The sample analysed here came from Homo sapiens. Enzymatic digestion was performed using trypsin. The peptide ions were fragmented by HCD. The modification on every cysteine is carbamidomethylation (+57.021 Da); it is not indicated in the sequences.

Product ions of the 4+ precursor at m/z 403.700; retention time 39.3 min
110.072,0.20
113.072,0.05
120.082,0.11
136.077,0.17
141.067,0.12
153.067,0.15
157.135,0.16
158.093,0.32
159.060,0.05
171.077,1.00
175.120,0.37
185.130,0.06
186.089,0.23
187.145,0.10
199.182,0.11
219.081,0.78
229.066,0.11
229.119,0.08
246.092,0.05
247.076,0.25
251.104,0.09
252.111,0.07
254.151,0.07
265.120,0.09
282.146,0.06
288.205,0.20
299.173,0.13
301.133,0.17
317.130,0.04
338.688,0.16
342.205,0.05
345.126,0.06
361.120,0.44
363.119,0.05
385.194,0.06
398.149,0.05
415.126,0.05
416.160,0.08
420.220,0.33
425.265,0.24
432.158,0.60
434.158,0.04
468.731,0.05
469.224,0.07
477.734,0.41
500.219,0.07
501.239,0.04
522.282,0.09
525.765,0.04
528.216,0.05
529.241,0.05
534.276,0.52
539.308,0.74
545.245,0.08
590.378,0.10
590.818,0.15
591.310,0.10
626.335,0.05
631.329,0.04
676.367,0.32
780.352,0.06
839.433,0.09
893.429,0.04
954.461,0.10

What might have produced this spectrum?
DMNALLDYHNHIR (99%)

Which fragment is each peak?
219.081 [a2], 539.308 [y4], 432.158 [b4], 534.276 [y8++], 361.120 [b3], 477.734 [y7++], 175.120 [y1], 420.220 [y6++], 158.093 [y1-NH3], 676.367 [y5], 247.076 [b2], 425.265 [y3], 186.089 [internal-NA], 110.072 [imm(H)], 288.205 [y2], 301.133 [internal-YH], 136.077 [imm(Y)], 338.688 [y5++], 157.135 [internal-AL-CO], 590.818 [y9++], 299.173 [internal-NAL], 229.066 [b2-H2O], 954.461 [y7], 522.282 [y4-NH3], 839.433 [y6], 416.160 [internal-DYH], 229.119 [internal-LD], 545.245 [b5], 469.224 [y7-NH3++], 252.111 [internal-HN], 185.130 [internal-AL], 529.241 [internal-LDYH], 528.216 [b5-NH3], 468.731 [y7-H2O++], 342.205 [internal-LLD], 626.335 [y10++], 246.092 [internal-MN], 525.765 [y8-NH3++], 317.130 [internal-MNA]